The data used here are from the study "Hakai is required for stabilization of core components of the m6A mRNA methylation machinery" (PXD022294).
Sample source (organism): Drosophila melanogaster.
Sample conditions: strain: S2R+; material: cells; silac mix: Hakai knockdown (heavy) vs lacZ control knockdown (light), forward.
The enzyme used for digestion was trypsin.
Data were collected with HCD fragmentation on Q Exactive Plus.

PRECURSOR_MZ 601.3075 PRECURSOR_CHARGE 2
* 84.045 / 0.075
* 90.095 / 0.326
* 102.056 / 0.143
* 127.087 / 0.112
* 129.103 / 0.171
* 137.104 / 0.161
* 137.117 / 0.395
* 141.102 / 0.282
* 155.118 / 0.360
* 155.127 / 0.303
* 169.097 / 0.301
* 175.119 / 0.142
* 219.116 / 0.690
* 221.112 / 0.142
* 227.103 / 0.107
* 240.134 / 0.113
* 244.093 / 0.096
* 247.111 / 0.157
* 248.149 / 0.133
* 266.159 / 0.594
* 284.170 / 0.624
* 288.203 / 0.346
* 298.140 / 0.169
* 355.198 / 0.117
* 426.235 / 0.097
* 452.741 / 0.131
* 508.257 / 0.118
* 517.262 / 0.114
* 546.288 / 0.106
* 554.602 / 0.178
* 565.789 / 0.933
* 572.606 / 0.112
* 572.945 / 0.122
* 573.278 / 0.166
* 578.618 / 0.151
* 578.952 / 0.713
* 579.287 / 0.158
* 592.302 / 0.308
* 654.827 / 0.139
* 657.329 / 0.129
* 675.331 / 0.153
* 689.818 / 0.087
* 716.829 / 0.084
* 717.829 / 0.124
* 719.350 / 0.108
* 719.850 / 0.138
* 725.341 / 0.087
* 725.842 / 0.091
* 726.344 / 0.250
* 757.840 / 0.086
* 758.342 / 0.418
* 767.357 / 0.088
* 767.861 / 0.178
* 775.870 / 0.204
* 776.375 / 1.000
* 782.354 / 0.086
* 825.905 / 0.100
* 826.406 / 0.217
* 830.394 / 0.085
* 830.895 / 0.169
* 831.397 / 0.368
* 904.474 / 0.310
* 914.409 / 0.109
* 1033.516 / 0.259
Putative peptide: APEKTEEELR
Estimated confidence: high
Elemental formula: C50H84N14O20
Mass error: +1.5 ppm
Intensity explained: 36%
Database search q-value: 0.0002
Taxon: Drosophila melanogaster
Precursor neutral mass: 1200.600 Da
Order not fixed by the main ion series: none
Assignments:
y6 776.375
y9^2 565.789
y2 288.203
y7 904.474
p-18^2 592.302
b2 169.097
a2 141.102
y8 1033.516
b3 298.140
y5 675.331
E immonium 102.056
y1 175.119
y7^2 452.741
y8-18^2 508.257
PEK internal 355.198
y8^2 517.262
b8 914.409
y4 546.288
b4 426.235
b7-18 767.357
E-18 immonium 84.045